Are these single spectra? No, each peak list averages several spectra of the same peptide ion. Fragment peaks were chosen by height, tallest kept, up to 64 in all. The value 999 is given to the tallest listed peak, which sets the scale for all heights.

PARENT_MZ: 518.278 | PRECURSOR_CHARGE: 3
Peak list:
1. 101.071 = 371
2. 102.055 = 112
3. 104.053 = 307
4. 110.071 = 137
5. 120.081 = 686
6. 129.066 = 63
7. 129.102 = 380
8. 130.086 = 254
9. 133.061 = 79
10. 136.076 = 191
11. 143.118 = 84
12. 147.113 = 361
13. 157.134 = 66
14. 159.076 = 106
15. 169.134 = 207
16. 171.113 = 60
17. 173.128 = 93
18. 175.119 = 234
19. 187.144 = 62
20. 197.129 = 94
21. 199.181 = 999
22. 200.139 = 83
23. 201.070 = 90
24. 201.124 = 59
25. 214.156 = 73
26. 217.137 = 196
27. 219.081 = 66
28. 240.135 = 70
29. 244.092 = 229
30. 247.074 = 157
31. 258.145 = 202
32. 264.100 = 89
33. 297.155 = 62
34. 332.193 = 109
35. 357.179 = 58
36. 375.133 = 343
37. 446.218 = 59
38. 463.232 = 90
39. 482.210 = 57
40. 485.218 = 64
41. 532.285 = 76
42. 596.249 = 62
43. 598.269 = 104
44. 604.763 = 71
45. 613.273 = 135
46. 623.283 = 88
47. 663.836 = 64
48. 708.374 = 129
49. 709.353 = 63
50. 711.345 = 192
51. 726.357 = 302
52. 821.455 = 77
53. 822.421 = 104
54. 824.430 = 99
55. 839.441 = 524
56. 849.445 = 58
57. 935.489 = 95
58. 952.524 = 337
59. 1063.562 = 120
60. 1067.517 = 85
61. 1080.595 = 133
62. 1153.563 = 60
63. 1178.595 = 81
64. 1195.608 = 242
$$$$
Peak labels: 297.155: y_2, 485.218: y_4, 613.273: y_5, 726.357: y_6, 839.441: y_7, 952.524: y_8, 1080.595: y_9, 1195.608: y_10, 663.836: y_11^2+, 596.249: y_5-17, 822.421: y_7-17, 935.489: y_8-17, 1063.562: y_9-17, 532.285: y_9-17^2+, 1178.595: y_10-17, 199.181: a_2, 357.179: DQI internal, 375.133: MDQ internal, 101.071: immonium Q, 104.053: immonium M
Top hit: LIMDQIILQMGQK, carrying a sodium ion in place of a proton (+21.982 Da) at an undetermined site
Conf.: near certain
From protein: Chaperone SurA (surA, P0ABZ6) | Protein's organism: Escherichia coli

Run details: Sample source (organism): Escherichia coli. Precursors were fragmented using HCD.